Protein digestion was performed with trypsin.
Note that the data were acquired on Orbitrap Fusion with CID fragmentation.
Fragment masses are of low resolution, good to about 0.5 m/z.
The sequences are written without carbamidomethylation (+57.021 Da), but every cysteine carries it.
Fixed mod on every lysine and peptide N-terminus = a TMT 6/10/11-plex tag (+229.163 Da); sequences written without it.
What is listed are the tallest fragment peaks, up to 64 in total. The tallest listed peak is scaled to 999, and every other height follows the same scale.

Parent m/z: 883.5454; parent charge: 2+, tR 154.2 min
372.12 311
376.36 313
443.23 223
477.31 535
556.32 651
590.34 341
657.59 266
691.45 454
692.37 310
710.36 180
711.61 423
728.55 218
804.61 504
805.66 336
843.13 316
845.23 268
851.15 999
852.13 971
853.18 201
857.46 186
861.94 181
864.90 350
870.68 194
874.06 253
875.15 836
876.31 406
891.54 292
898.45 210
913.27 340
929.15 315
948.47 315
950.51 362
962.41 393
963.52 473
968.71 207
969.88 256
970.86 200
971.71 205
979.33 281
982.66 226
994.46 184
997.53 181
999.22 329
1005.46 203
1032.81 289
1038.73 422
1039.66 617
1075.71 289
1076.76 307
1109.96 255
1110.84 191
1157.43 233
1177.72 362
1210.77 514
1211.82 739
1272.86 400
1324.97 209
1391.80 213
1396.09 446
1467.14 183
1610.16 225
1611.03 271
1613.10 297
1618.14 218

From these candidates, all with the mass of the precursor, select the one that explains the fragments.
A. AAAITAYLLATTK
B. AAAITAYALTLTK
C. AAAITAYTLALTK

(B)
Matched b and y fragment ions: 12 for A, 17 for B and 13 for C.

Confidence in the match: 0.99
Matched peaks:
b2: 372.12
y1: 376.36
b3: 443.23
y2: 477.31
b4: 556.32
y3: 590.34
b5: 657.59
y4: 691.45
b6-H2O: 710.36
b6: 728.55
y5: 804.61
y5 M+1: 805.66
y6-H2O: 857.46
b7: 891.54
b8: 962.41
y7: 1038.73
b9: 1075.71
y9: 1210.77